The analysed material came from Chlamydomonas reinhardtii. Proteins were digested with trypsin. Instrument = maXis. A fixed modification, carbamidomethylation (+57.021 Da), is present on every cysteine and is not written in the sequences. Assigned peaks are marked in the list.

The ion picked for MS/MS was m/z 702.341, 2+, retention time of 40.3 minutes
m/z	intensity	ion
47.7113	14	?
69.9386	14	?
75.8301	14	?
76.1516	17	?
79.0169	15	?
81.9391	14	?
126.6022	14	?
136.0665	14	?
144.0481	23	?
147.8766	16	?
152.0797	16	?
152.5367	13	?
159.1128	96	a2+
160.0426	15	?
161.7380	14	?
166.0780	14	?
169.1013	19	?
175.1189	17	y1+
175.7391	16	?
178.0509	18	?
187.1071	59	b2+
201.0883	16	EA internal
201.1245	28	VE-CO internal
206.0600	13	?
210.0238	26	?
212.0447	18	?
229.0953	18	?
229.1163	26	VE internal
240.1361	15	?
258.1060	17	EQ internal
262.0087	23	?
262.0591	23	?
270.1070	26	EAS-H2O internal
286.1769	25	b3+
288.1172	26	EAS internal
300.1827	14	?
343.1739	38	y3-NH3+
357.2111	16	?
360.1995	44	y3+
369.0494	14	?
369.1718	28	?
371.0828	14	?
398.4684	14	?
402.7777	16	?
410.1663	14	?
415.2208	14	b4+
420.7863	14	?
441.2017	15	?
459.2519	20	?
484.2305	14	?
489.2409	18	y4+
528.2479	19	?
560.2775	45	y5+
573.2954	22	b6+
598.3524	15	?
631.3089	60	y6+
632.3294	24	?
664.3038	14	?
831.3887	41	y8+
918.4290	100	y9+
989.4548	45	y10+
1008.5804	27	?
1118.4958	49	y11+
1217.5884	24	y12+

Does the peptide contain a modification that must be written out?
No, none.

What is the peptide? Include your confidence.
SVVEASEAAAEQGR - confident, 99%

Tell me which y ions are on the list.
y1, y3, y4, y5, y6, y8, y9, y10, y11 and y12.

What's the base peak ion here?
m/z 918.4290 is y9+: the last 9 residues (SEAAAEQGR), charge 1+.

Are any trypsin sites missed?
There are none.

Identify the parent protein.
Uncharacterized protein (CHLRE_01g005813v5, A0A2K3E526), residues 297 to 310.